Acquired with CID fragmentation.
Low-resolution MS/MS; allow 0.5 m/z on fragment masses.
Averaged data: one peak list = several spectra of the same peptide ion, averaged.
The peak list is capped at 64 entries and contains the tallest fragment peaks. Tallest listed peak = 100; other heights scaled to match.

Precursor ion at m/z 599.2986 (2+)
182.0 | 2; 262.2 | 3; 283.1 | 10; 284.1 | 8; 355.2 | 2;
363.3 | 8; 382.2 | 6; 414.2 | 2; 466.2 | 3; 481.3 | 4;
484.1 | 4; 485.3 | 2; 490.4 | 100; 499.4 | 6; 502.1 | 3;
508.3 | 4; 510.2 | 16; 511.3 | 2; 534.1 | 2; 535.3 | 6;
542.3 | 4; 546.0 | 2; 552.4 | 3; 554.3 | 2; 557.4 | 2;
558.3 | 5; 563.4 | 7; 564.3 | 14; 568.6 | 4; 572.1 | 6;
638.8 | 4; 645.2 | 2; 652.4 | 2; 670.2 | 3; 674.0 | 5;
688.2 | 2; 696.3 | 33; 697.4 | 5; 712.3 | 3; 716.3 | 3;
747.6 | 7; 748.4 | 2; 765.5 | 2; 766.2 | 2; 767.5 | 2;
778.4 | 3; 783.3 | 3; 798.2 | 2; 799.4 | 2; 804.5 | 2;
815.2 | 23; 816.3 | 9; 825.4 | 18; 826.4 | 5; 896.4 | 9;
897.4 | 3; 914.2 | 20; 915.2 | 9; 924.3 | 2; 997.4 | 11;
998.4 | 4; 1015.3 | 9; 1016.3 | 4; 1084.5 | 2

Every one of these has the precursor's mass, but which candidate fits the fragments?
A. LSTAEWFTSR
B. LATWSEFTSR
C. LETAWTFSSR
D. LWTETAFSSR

A
Ion types: b and y; matched: 12 for A, 6 for B, 4 for C and 4 for D.

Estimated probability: 99%
Ions assigned: 262.2 [y2] | 355.2 [b4-H2O] | 363.3 [y3] | 490.4 [y8-H2O++] | 510.2 [y4] | 511.3 [y4 M+1] | 670.2 [b6-H2O] | 688.2 [b6] | 696.3 [y5] | 697.4 [y5 M+1] | 825.4 [y6] | 826.4 [y6 M+1] | 896.4 [y7] | 897.4 [y7 M+1] | 997.4 [y8] | 998.4 [y8 M+1] | 1084.5 [y9]